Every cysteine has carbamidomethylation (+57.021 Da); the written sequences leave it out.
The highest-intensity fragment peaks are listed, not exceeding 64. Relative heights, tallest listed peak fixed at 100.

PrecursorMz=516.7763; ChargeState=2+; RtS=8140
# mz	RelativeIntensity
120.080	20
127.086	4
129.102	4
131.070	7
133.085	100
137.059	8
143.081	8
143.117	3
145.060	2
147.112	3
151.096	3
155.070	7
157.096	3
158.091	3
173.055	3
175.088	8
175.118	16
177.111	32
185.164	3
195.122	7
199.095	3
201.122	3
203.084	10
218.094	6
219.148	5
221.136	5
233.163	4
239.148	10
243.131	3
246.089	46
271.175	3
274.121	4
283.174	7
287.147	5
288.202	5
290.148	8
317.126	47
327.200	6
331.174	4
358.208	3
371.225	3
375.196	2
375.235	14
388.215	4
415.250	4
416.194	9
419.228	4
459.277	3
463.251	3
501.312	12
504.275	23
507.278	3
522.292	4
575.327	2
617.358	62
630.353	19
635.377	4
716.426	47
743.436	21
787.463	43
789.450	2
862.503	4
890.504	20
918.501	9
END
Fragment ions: 175.118 y(1) | 288.202 y(2) | 375.235 y(3) | 504.275 y(4) | 617.358 y(5) | 716.426 y(6) | 787.463 y(7) | 918.501 y(8) | 246.089 b(2) | 317.126 b(3) | 416.194 b(4) | 158.091 y(1)-NH3 | 271.175 y(2)-NH3 | 358.208 y(3)-NH3 | 218.094 a(2) | 175.088 int(MA-CO) | 201.122 int(SL) | 203.084 int(MA) | 243.131 int(LE)
Candidates, best first: {"[Carbamyl]-AMAVLESLR": "99%"}
Mods: carbamylation on the N-terminus | Chemical formula: C43H77N13O14S | Theoretical neutral mass: 1031.5434 Da | Share of listed intensity explained: 48% | Species: Homo sapiens

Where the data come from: The sample originates from Homo sapiens. Experimental condition: run type: fraction series; strain: HEK293; material: cells; dose: 1 mg peptide; fraction: 01. The digesting enzyme was trypsin. Fragment ions were generated by HCD.